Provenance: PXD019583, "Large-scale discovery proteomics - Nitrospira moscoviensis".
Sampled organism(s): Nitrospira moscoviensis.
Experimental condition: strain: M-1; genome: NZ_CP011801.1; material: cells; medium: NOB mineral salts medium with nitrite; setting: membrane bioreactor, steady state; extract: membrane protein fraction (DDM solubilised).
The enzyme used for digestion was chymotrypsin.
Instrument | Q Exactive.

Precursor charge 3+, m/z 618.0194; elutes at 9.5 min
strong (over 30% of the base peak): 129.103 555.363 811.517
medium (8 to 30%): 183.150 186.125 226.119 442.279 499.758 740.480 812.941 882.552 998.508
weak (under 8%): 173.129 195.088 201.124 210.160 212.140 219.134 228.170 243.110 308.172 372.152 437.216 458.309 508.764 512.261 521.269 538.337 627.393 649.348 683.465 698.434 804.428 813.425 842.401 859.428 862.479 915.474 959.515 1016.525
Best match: KVNQEENKAAGKPAVRL (confidence 99%)
Chemical formula: C79H138N26O25; Source protein: ATP synthase subunit beta (atpD, A0A0K2G7Z8); Taxon: Nitrospira moscoviensis; Order taken from the database: N3-N7, G11-K12, A14-L17
Peaks accounted for:
int GK 186.125
b2-H2O+ 210.160
b2+ 228.170
int NQ 243.110
int NQE 372.152
y4+ 458.309
b9-H2O++ 512.261
b9++ 521.269
y5-NH3+ 538.337
y5+ 555.363
b12++ 649.348
y7+ 740.480
y15-NH3++ 804.428
y8+ 811.517
y15++ 812.941
b7+ 842.401
y16++ 862.479
y9+ 882.552